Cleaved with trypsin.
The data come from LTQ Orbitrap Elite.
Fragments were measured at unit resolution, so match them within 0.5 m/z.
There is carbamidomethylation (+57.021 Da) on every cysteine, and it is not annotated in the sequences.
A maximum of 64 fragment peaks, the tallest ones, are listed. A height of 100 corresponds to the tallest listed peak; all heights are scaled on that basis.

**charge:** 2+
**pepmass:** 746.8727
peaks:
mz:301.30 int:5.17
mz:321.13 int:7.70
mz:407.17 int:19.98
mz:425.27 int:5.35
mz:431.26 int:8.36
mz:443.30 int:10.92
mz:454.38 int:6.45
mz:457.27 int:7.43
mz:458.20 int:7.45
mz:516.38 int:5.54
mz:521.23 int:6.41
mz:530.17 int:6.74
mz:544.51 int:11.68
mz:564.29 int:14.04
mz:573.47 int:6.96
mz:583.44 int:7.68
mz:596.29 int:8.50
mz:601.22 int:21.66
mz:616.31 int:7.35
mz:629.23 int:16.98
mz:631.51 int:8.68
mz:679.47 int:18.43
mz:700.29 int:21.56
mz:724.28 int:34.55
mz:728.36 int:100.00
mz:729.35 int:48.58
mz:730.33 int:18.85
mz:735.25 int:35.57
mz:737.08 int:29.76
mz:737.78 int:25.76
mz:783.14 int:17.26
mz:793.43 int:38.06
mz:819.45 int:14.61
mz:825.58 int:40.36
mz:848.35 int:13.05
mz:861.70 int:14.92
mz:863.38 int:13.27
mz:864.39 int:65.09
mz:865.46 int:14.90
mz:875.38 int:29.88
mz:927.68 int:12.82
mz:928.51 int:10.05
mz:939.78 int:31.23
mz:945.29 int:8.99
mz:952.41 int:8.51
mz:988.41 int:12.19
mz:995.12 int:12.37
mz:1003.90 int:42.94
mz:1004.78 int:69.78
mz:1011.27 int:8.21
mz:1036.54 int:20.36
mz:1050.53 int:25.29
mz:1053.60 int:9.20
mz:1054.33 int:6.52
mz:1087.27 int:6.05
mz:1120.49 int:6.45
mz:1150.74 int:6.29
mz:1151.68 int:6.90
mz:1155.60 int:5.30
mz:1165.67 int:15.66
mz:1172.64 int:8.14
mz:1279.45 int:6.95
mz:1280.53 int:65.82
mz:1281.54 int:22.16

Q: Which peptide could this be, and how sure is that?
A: IVDDWANDGWGLK[+4.0251] [0.99]

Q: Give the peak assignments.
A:
ion	m/z
y3	321.13
b4-H2O	425.27
b4	443.30
y5	564.29
y10++	583.44
a5	601.22
b5	629.23
y6	679.47
b6	700.29
prec-H2O++	737.78
y7	793.43
y8	864.39
y8 isotope	865.46
y9	1050.53
b10-NH3	1155.60
y10	1165.67
y11	1280.53
y11 isotope	1281.54